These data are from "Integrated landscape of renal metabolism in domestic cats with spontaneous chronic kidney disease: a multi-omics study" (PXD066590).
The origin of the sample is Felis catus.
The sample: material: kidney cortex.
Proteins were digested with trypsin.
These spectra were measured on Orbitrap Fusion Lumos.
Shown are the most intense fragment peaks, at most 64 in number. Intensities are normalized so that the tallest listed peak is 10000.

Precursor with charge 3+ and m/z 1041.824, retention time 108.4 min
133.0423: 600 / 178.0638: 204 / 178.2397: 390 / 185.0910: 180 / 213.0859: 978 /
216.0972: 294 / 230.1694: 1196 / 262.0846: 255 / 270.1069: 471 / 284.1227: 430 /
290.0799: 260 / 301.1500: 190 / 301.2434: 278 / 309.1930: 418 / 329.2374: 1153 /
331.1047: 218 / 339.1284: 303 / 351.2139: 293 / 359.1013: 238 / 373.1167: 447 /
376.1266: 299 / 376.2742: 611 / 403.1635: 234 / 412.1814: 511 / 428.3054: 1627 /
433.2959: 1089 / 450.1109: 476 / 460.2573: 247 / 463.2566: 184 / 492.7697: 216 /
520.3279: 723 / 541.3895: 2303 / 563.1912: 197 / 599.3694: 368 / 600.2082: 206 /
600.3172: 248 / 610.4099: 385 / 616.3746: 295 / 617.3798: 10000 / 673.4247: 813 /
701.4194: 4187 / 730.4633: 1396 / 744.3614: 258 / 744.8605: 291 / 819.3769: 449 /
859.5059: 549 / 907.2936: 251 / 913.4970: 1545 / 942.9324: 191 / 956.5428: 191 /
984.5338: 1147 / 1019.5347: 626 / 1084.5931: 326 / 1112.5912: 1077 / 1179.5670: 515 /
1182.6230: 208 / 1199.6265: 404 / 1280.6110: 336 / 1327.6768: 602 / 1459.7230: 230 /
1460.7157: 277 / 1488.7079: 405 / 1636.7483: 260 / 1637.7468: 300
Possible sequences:
1. (+229.16)-VVLC(+57.02)PDAQSQC(+57.02)PDGSTC(+57.02)C(+57.02)ELPSGK(+229.16) - 99%
Molecular formula: C122[13C]8H213N33[15N]2O45S4
Calculated mass: 3122.4547 Da
Backbone bonds with an ion: 19 of 23
Source protein: G-protein coupled receptors family 2 profile 1 domain-containing protein (GRN, A0ABI7ZKN1)
Protein positions: 280-303
Fragment assignments:
ion	m/z
y1	376.2742
y2	433.2959
y3	520.3279
y4	617.3798
y4^2+	309.1930
y5	730.4633
y6	859.5059
y7	1019.5347
y8	1179.5670
y9	1280.6110
y13	1636.7483
b1	329.2374
b2	428.3054
b3	541.3895
b4	701.4194
b6	913.4970
b7	984.5338
b8	1112.5912
b9	1199.6265
b10	1327.6768
y4-H2O	599.3694
a1	301.2434
a4	673.4247
a7	956.5428
a8	1084.5931
internal-PS	185.0910
internal-PD	213.0859
internal-QS	216.0972
internal-TC(+57.02)	262.0846
internal-PDG	270.1069
internal-PDA	284.1227
internal-C(+57.02)E	290.0799
internal-C(+57.02)PD	373.1167
internal-SQC(+57.02)	376.1266
internal-C(+57.02)EL	403.1635
internal-PDAQ	412.1814
internal-C(+57.02)C(+57.02)E	450.1109
internal-C(+57.02)C(+57.02)EL	563.1912
imm. C(cam)	133.0423
cleaved tag	230.1694
y13 isotope	1637.7468